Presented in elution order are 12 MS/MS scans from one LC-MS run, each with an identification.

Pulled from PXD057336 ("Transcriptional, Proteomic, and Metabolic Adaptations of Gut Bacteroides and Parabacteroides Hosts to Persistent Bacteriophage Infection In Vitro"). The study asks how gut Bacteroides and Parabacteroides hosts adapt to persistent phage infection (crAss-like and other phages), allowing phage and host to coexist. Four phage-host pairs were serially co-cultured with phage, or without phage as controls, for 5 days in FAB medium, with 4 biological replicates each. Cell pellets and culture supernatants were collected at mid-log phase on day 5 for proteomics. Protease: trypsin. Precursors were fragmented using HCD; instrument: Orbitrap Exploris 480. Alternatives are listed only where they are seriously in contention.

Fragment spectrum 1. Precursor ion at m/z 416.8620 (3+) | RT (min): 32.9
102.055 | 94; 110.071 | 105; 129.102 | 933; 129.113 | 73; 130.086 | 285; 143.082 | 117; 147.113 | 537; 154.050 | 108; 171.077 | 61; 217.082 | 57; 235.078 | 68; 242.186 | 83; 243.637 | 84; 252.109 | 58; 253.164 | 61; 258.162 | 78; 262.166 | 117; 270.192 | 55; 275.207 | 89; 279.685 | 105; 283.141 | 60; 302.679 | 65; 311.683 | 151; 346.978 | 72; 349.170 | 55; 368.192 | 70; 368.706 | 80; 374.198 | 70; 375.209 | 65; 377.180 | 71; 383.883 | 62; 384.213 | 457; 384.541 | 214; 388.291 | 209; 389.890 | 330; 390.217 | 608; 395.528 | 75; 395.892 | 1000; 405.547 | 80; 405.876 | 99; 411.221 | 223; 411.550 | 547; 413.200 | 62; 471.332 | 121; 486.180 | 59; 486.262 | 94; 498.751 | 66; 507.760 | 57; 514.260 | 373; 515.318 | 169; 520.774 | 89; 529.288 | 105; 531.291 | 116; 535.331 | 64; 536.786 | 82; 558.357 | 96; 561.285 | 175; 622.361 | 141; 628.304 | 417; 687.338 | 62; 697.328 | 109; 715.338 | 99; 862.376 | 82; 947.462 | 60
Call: SM(ox)NHM(ox)TPTGIK
Match probability: 90%
Matched intensity: 24%
What each peak is:
y1-18: 129.102
y1: 147.113
y1-17: 130.086
y5: 515.318
immonium H: 110.071
y2-18: 242.186
y5^2+: 258.162
parent-64^3+: 395.528
b2: 235.078
y9-18^2+: 498.751
b2-64: 171.077
b4: 486.180
y9^2+: 507.760

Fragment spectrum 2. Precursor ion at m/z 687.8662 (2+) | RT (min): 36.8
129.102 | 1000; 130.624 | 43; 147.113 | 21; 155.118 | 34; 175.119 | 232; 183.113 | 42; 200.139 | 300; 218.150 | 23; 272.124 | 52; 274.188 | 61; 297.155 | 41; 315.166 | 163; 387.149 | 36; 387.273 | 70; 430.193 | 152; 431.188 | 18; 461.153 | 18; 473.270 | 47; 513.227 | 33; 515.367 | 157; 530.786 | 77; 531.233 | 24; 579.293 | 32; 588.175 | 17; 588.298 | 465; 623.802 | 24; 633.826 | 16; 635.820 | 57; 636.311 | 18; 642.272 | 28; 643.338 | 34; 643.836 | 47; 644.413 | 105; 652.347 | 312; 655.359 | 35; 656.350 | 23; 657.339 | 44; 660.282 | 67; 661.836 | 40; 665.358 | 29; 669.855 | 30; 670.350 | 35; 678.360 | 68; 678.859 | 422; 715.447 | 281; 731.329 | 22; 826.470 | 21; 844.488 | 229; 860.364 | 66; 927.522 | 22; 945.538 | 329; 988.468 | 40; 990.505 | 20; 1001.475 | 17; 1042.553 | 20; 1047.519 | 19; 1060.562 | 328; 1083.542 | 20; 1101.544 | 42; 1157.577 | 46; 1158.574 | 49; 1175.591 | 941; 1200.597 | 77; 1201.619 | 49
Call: AKDDTEAEKLVR
Match probability: 99%
Matched intensity: 73%; Protein: 3-methyl-2-oxobutanoate hydroxymethyltransferase (panB, A0A6N2U994)
What each peak is:
y10: 1175.591
y10^2+: 588.298
parent-18^2+: 678.859
y8: 945.538
y9: 1060.562
y11^2+: 652.347
b2: 200.139
y6: 715.447
y1: 175.119
y7: 844.488
b3: 315.166
y4: 515.367
b4: 430.193
y5: 644.413
y9^2+: 530.786
y3: 387.273
b6: 660.282
b8: 860.364
y2: 274.188
y10-17: 1158.574
y8^2+: 473.270
y11-17^2+: 643.836
y10-18: 1157.577
b10: 1101.544
b2-17: 183.113
b3-18: 297.155
y11-18^2+: 643.338
b5-18: 513.227
y10-18^2+: 579.293
b6-18: 642.272
y8-18: 927.522
y9-18: 1042.553
b10-18: 1083.542
DDTE internal: 461.153

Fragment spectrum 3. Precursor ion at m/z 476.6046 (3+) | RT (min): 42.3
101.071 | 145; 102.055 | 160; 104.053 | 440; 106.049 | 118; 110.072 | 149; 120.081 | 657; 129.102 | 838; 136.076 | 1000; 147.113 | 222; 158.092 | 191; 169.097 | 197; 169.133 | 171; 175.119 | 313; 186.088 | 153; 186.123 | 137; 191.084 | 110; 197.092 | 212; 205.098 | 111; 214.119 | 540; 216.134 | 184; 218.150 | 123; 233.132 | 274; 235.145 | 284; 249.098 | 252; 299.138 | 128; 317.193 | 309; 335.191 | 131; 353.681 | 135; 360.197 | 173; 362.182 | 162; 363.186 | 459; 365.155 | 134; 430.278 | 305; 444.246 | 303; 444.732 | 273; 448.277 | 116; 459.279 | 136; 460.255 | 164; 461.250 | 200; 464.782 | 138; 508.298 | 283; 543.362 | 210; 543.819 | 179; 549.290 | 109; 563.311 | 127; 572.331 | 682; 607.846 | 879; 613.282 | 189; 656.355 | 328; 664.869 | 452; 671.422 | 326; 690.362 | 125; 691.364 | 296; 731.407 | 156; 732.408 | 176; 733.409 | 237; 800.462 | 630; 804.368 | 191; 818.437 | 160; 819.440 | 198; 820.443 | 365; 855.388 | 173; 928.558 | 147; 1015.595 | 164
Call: VNAGASKEQLLAAR
Match probability: 99%
Matched intensity: 40%
What each peak is:
y12^2+: 607.846
y11^2+: 572.331
y7: 800.462
b2: 214.119
y13^2+: 664.869
y13-17^2+: 656.355
y6: 671.422
y1: 175.119
y3: 317.193
y4: 430.278
y9^2+: 508.298
b2-17: 197.092
y5: 543.362
y1-17: 158.092
y10^2+: 543.819
y9: 1015.595
immonium E: 102.055
y8: 928.558
immonium Q: 101.071
y8^2+: 464.782
a2: 186.123

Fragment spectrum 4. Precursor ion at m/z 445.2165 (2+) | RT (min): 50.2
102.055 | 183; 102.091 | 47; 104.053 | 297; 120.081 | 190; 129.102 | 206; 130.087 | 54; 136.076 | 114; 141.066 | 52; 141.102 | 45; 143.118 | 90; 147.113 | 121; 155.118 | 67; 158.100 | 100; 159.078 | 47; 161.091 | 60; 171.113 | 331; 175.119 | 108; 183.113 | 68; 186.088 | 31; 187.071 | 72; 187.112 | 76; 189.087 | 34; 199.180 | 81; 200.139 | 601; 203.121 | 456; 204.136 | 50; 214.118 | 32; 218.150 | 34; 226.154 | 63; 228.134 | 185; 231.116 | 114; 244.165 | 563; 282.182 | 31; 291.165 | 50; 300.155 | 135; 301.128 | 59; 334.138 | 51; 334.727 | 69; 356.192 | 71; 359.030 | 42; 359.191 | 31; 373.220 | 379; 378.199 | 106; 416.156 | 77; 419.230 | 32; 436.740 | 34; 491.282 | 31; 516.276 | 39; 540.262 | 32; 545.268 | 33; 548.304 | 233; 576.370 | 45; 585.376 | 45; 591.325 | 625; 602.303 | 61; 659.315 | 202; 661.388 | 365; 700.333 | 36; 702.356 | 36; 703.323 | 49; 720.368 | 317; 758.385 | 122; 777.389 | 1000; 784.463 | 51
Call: MVNWDPK
Match probability: 99%
Matched intensity: 26%
What each peak is:
y2: 244.165
a2: 203.121
immonium M: 104.053
y1-18: 129.102
y5: 659.315
y6: 758.385
y1: 147.113
b2: 231.116
NWD internal: 416.156
y2-18: 226.154
y1-17: 130.087
y4: 545.268
y3: 359.191

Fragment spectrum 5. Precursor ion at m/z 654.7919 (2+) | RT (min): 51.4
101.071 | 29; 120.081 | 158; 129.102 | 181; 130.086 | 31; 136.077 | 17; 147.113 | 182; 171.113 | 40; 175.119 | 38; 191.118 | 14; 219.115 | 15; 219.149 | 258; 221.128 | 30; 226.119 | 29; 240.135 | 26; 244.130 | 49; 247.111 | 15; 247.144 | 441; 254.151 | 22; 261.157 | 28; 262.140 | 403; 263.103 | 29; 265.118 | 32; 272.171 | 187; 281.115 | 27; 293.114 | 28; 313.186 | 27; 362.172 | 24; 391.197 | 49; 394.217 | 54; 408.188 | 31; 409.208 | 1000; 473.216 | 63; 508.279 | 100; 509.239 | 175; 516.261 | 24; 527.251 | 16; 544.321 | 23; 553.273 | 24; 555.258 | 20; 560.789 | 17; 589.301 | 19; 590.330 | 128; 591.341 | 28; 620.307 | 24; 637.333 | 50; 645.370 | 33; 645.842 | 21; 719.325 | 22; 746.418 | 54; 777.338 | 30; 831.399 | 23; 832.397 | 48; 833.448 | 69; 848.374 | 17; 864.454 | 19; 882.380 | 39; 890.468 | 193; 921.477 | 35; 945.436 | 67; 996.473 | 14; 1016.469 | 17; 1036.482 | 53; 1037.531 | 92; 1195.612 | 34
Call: EYAPAGEEWEK
Match probability: 90%
Matched intensity: 13%; Protein: 3-isopropylmalate dehydratase large subunit (leuC, A0A139LUF2)
What each peak is:
y1: 147.113
y1-18: 129.102
y8: 945.436
y8^2+: 473.216
a2: 265.118
y1-17: 130.086
y6: 777.338
b2: 293.114
y7: 848.374
immonium Y: 136.077
y9: 1016.469
Looks chimeric with: IGTFGSTTAQAVR (2+), giving b2 171.113, y1 175.119, y5 544.321, y6 645.370, y7 746.418, y8 833.448, y9 890.468, y10 1037.531, y12 1195.612

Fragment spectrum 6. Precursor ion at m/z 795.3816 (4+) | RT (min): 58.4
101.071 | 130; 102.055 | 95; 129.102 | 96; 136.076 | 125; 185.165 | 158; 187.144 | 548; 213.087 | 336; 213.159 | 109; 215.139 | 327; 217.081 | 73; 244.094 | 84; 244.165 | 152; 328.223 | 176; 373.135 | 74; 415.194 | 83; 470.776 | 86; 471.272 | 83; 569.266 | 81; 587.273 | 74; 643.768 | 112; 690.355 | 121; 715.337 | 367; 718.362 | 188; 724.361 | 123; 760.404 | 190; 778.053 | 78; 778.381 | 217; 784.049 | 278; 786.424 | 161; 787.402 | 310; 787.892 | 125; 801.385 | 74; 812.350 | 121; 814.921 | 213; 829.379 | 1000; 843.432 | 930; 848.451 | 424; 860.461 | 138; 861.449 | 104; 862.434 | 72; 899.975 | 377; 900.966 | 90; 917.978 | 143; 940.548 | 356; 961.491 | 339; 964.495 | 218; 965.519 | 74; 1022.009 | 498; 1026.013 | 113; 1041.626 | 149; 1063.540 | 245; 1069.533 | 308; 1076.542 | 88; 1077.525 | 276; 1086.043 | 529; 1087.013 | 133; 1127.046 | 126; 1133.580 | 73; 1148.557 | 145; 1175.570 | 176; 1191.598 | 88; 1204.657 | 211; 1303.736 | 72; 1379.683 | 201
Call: GIRGDSENPDSESDSISEVYTPTIQKEPK
Match probability: 90%
Matched intensity: 37%; Protein: Uncharacterized protein (DWX27_12210, A0A412P8J9)
What each peak is:
b8: 829.379
b7: 715.337
y8: 940.548
y17^2+: 961.491
y19^2+: 1069.533
y21^3+: 784.049
y10: 1204.657
y13^2+: 760.404
y21^2+: 1175.570
y2: 244.165
y16^2+: 917.978
y15^2+: 860.461
immonium Q: 101.071
y20^2+: 1127.046
immonium Y: 136.076
b8-17: 812.350
y18^2+: 1026.013
y1-18: 129.102
immonium E: 102.055
y8^2+: 470.776
b8^2+: 415.194
b6-17: 569.266
a8: 801.385
y11: 1303.736

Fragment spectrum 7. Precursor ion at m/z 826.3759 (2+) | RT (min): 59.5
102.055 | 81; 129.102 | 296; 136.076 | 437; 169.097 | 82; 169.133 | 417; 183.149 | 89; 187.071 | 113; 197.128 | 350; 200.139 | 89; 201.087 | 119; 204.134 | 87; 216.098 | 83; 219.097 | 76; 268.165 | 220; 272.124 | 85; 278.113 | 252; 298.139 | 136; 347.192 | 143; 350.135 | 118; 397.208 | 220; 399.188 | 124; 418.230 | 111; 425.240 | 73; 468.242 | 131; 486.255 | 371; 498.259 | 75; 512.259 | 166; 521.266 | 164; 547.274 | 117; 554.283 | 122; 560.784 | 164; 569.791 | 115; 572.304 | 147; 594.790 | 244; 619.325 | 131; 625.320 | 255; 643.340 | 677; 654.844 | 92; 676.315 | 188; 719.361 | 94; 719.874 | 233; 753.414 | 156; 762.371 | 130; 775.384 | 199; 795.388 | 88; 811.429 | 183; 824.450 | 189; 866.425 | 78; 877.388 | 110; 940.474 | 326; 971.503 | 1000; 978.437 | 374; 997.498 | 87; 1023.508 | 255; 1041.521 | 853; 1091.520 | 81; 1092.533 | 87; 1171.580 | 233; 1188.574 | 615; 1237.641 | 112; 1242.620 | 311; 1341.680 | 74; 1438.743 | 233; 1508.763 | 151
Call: GEYNPITDNDSELGK
Match probability: 99%
Matched intensity: 19%
What each peak is:
y11: 1188.574
immonium Y: 136.076
y9: 978.437
y1-18: 129.102
y11^2+: 594.790
b3: 350.135
b2: 187.071
y8: 877.388
y2: 204.134
y10: 1091.520
immonium E: 102.055
Looks chimeric with: KATEAAAPAETPVAEAPVVEEAKAE (3+), giving b2 200.139, y2 219.097, y3 347.192, y4 418.230, y5 547.274, b6 572.304, b7 643.340, y6 676.315, y7 775.384, b9 811.429, b10 940.474, y9 971.503, b11 1041.521, y11 1171.580, b13 1237.641, y12 1242.620, y13 1341.680, y14 1438.743, b16 1508.763

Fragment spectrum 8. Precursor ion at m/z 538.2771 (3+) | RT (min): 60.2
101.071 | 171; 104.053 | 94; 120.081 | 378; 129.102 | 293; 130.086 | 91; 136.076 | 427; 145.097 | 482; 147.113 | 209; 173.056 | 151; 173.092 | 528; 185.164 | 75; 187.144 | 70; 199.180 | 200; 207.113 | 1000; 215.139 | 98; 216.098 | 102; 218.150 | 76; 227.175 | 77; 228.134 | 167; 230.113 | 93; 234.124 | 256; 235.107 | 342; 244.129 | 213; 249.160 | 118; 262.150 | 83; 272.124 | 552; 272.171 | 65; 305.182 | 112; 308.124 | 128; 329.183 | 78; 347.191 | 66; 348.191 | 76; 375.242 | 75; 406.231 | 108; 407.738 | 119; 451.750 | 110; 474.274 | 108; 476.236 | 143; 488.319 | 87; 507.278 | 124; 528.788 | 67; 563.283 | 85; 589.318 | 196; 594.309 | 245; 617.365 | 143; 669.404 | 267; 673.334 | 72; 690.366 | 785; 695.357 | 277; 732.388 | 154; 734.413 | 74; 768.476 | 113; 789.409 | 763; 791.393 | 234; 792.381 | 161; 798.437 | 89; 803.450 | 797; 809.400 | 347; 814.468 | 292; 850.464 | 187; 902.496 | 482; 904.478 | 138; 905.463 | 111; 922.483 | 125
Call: SFLNTQLNTSTTGTK
Match probability: 99%
Matched intensity: 34%
What each peak is:
a2: 207.113
immonium F: 120.081
y8: 809.400
b2: 235.107
y1-18: 129.102
y7: 695.357
y6: 594.309
y8-18: 791.393
y1: 147.113
immonium Q: 101.071
y8-17: 792.381
y9-18: 904.478
y9: 922.483
y5: 507.278
y3: 305.182
y9-17: 905.463
y4: 406.231
y1-17: 130.086
b5: 563.283
LNT internal: 329.183
b3: 348.191
b6-18: 673.334

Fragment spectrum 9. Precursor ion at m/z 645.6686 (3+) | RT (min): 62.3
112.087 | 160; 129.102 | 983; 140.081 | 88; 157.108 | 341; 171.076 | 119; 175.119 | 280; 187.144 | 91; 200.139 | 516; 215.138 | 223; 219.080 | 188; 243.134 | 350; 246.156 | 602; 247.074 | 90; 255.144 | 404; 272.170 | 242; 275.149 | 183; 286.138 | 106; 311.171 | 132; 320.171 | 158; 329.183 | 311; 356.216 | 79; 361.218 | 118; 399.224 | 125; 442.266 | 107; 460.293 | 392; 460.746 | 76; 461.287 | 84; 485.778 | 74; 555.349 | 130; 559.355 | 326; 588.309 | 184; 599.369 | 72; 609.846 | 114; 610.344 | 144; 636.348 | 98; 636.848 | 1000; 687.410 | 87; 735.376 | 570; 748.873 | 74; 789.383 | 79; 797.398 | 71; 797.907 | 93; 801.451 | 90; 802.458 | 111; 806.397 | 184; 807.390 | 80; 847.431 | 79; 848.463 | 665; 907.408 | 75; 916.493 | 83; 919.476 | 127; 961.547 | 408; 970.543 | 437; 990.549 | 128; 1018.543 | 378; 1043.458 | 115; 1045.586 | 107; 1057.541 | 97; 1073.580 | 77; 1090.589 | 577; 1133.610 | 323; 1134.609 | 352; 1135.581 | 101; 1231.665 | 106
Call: IEVPHNDTLDNQVVSVR
Match probability: 90%
Matched intensity: 19%
What each peak is:
y4: 460.293
b2: 243.134
y1-18: 157.108
y5: 559.355
y1: 175.119
a2: 215.138
immonium R-17: 112.087
y3: 361.218
y14^2+ M+1: 797.907
y7: 801.451
y6: 687.410
y8: 916.493
y13^2+: 748.873
y14^2+: 797.398
Looks chimeric with: RYPAFGNLVPR (2+), giving y2 272.170, b2 320.171, y7 802.458, b7 806.397, b8 919.476, y9 970.543, b9 1018.543, y10 1133.610

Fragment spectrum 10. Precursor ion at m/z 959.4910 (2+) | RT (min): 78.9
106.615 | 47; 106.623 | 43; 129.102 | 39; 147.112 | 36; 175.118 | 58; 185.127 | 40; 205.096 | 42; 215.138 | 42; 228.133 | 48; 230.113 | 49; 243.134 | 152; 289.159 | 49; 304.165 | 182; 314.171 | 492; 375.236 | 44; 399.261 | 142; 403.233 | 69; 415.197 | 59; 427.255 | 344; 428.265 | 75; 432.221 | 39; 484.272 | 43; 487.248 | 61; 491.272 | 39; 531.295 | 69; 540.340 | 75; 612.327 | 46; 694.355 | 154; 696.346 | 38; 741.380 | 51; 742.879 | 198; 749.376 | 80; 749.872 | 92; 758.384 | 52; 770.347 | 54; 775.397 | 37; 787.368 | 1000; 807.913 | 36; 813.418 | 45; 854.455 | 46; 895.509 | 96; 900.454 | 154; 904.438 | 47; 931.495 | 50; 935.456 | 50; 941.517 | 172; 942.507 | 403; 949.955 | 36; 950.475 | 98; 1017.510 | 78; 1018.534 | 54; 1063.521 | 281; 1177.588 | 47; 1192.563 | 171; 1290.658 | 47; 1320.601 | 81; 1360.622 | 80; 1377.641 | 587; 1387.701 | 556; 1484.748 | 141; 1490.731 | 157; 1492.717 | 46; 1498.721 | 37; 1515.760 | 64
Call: FGVVQPNIQSLEDKMGR
Match probability: 90%
Matched intensity: 26%
What each peak is:
y12: 1387.701
y9: 1063.521
b3: 304.165
y12^2+: 694.355
parent-18^2+: 950.475
y13-17^2+: 749.872
y13-18^2+: 749.376
b5: 531.295
b4: 403.233
y13: 1515.760
y1: 175.118
y13^2+: 758.384
y8: 935.456
y11: 1290.658
a4: 375.236
b2: 205.096
y4: 491.272
y13-17: 1498.721
y14^2+: 807.913
Looks chimeric with: IEALIGQEYIPNGTENR (2+), giving b2 243.134, y2 289.159, b3 314.171, b4 427.255, b5 540.340, y7 787.368, y8 900.454, y10 1192.563, y12 1377.641, y13 1490.731

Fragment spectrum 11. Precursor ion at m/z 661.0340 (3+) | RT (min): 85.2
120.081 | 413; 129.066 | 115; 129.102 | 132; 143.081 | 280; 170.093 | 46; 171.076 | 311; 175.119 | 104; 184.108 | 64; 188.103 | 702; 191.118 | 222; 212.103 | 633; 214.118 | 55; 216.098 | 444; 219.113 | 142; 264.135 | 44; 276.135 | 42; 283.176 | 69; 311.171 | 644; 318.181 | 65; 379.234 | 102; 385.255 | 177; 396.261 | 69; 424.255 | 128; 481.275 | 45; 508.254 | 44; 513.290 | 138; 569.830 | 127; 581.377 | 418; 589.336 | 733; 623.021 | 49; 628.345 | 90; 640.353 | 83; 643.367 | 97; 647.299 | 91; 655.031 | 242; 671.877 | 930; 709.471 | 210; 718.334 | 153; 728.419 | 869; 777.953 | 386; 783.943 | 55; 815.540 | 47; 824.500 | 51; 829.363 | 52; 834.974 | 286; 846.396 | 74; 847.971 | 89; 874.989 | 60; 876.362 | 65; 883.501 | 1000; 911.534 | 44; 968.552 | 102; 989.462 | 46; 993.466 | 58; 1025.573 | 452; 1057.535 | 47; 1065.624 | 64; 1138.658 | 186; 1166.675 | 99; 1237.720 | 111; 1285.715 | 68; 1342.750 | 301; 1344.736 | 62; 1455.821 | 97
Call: NTPNVIGFLGGSDKPVPLR
Match probability: 99%
Matched intensity: 79%; Protein: Transcription termination/antitermination protein NusG (nusG, A0A139L2V0)
What each peak is:
y17^2+: 883.501
y13^2+: 671.877
y14^2+: 728.419
y17^3+: 589.336
a2: 188.103
PNV internal: 311.171
PN internal: 212.103
y10: 1025.573
b2: 216.098
y5: 581.377
immonium F: 120.081
y15^2+: 777.953
y13: 1342.750
y16^2+: 834.974
parent-18^3+: 655.031
y6: 709.471
y11: 1138.658
y3: 385.255
y10^2+: 513.290
PNVI internal: 424.255
y11^2+: 569.830
y1: 175.119
y9: 968.552
y12^2+: 643.367
y14: 1455.821
PNVIGF internal: 628.345
y12: 1285.715
IGF internal: 318.181
PN-28 internal: 184.108
y17-17^2+: 874.989
NV internal: 214.118
y7: 824.500
y18^3+: 623.021
PNVIG internal: 481.275
b5-18: 508.254
y8: 911.534
Looks chimeric with: QYPSEAAELFQAAEDNAK (3+), giving y6 647.299, y7 718.334, y8 846.396, b9 989.462, y9 993.466

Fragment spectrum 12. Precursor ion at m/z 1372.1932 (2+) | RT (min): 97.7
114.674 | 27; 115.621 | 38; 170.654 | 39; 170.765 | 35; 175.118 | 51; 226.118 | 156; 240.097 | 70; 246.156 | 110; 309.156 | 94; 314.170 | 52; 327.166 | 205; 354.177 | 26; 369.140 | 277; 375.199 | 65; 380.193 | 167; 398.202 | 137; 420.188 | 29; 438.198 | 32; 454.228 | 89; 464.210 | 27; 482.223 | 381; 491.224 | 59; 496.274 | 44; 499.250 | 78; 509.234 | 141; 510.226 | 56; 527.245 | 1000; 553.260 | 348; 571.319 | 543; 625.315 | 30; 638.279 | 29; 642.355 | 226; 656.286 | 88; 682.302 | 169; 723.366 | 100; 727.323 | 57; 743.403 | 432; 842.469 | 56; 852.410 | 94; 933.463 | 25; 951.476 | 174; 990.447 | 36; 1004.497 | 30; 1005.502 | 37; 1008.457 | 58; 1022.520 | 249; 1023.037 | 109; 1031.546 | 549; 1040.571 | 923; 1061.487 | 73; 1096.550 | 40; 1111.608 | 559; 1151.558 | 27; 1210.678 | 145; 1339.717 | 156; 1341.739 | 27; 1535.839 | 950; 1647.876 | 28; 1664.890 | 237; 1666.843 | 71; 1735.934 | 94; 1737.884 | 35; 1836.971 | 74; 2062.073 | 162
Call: (pyro)-QQELAEPQTAEPVEVAPTVTAPVEAR
Match probability: 99%
Matched intensity: 81%; Protein: SPOR domain-containing protein (DWX27_06445, A0A3E4ILP4)
What each peak is:
PQTAE internal: 527.245
y15: 1535.839
y10: 1040.571
y11: 1111.608
y20^2+: 1031.546
y5: 571.319
y7: 743.403
b4: 482.223
b5: 553.260
b3: 369.140
y16: 1664.890
y6: 642.355
PQT internal: 327.166
b6: 682.302
y20: 2062.073
PQ internal: 226.118
y13: 1339.717
y12: 1210.678
PQTA internal: 398.202
y2: 246.156
y20-17^2+: 1023.037
PQT-18 internal: 309.156
a4: 454.228
y18: 1836.971
b10-18: 1061.487
b2: 240.097
y3: 375.199
b9: 1008.457
y8: 842.469
ELA internal: 314.170
y1: 175.118
PVEVA internal: 496.274
b9-18: 990.447
b4-18: 464.210